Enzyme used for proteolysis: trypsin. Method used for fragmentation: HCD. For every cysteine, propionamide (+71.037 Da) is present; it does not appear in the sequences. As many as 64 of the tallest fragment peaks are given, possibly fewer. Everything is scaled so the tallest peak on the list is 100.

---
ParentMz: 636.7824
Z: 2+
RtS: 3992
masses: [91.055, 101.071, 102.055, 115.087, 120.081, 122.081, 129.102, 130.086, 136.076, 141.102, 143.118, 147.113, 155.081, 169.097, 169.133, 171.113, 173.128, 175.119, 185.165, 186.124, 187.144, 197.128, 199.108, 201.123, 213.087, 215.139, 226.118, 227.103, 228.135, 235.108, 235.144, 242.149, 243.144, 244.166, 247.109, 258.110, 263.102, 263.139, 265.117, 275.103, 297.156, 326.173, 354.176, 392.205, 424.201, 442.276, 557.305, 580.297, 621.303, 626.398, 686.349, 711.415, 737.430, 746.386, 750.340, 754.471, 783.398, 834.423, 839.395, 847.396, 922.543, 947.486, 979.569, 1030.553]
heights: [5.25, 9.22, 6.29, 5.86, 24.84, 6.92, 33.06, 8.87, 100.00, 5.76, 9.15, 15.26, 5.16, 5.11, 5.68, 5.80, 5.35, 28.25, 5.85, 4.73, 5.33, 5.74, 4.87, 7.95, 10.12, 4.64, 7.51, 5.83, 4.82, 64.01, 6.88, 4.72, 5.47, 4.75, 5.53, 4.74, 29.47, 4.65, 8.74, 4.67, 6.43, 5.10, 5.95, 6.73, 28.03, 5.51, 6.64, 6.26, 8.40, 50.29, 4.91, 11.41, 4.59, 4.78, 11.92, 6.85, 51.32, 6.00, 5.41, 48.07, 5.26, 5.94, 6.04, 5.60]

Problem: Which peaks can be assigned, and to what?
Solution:
ion	m/z
y1 +R	175.119
y5	621.303
y6 +E	750.340
y7 +P	847.396
y7++	424.201
b2 +DF	263.102
y4-CH4SO	442.276
y5-CH4SO	557.305
y6-CH4SO	686.349
y7-CH4SO	783.398
y7-CH4SO++	392.205
a2	235.108
int. PE-CO	199.108
int. PE	227.103
imm. E	102.055
imm. F	120.081
imm. Y	136.076

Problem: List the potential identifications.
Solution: DFYPEDM(+15.99)ALR
Estimated confidence: 98%

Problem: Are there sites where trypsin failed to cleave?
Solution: None.